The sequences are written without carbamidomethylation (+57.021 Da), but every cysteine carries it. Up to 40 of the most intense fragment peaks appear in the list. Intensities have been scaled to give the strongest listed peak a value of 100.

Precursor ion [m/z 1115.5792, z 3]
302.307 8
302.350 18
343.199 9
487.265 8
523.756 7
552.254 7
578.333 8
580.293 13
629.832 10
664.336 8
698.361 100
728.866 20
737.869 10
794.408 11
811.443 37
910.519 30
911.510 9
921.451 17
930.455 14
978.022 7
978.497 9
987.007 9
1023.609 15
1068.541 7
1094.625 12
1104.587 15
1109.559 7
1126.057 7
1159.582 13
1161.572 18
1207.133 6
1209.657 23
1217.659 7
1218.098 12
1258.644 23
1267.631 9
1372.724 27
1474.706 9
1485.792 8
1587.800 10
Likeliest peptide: GAHGVTVHTDALVSEIGNTLYDAIVLPGGPGWK
Reliability: 90%
PTMs: none; Calculated mass: 3343.7201 Da; Mass error: -1.3 ppm; Share of listed intensity explained: 85%; Backbone bonds with an ion: 14 of 32; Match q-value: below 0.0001; Residues the ladder does not order: G1-A11, S14-E15, G17-T19, P27-G29, P30-K33
Annotated peaks:
302.307 8 unassigned
302.350 18 unassigned
343.199 9 unassigned
487.265 8 y(4)
523.756 7 b(11)(2+)
552.254 7 internal-PGGPGW
578.333 8 unassigned
580.293 13 b(12)(2+)
629.832 10 b(13)(2+)
664.336 8 b(14)-H2O(2+)
698.361 100 y(7)
728.866 20 b(15)-H2O(2+)
737.869 10 b(15)(2+)
794.408 11 b(16)(2+)
811.443 37 y(8)
910.519 30 y(9)
911.510 9 unassigned
921.451 17 b(19)-H2O(2+)
930.455 14 b(19)(2+)
978.022 7 unassigned
978.497 9 b(20)-NH3(2+)
987.007 9 b(20)(2+)
1023.609 15 y(10)
1068.541 7 b(21)(2+)
1094.625 12 y(11)
1104.587 15 unassigned
1109.559 7 prec-H2O(3+)
1126.057 7 b(22)(2+)
1159.582 13 b(12)
1161.572 18 b(23)(2+)
1207.133 6 unassigned
1209.657 23 y(12)
1217.659 7 unassigned
1218.098 12 b(24)(2+)
1258.644 23 b(13)
1267.631 9 b(25)(2+)
1372.724 27 y(13)
1474.706 9 b(15)
1485.792 8 y(14)
1587.800 10 b(16)

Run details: The sample comes from Giardia duodenalis assemblage B. Experimental condition: strain: WBC6; material: trophozoites; genotype: wild type (untransfected); medium: modified TYI-S-33. For digestion, trypsin was used. Acquired on Q Exactive HF with HCD.